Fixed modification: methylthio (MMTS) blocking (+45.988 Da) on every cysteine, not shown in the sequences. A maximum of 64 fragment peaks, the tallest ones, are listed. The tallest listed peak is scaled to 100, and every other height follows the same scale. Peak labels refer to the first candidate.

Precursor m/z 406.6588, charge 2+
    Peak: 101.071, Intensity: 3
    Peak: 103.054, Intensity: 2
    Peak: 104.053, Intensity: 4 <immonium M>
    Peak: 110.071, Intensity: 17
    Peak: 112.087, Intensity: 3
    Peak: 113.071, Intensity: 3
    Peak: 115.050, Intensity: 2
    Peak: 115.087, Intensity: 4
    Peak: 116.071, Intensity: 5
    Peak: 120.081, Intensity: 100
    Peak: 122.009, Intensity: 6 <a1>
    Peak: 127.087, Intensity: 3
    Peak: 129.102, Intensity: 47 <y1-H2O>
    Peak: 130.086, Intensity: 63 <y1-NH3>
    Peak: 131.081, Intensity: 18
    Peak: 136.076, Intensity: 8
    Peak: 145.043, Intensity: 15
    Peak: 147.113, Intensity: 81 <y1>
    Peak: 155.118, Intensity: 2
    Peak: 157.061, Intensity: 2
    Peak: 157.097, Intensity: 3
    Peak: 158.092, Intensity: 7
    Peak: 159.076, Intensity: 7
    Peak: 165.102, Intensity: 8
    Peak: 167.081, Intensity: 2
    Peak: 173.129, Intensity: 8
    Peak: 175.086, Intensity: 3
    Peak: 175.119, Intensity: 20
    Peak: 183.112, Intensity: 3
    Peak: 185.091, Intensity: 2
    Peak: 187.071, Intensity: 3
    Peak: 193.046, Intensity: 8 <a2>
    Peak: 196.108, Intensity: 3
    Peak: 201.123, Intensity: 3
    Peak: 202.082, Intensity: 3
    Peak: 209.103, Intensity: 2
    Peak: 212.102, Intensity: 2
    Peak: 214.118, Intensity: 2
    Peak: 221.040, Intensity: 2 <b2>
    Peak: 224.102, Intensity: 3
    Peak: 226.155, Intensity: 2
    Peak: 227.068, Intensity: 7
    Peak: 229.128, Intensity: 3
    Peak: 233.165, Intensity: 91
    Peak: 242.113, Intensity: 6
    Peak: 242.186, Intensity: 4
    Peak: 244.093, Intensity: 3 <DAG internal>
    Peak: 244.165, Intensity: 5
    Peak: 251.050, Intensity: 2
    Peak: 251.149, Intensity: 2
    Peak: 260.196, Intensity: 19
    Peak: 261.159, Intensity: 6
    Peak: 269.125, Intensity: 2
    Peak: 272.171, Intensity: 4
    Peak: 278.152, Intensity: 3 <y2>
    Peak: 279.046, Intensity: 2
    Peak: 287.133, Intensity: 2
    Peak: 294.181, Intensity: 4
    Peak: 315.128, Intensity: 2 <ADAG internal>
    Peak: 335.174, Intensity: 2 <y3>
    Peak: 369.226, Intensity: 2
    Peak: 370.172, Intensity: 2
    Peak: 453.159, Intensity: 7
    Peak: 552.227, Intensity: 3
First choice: CAADAGMK (85%)
Mods: only the fixed ones; Calculated monoisotopic mass: 811.3027 Da; Precursor mass error: +0.5 ppm; Intensity explained: 33%; Bond coverage: 4 of 7; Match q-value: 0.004; Precursor neutral mass: 811.303 Da; Order not fixed by the main ion series: C1-A2, A3-A5

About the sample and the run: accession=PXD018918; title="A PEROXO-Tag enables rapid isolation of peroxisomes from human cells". In terms of species, the sample is from Homo sapiens. The protease here was trypsin. For these measurements the instrument was Q Exactive HF-X.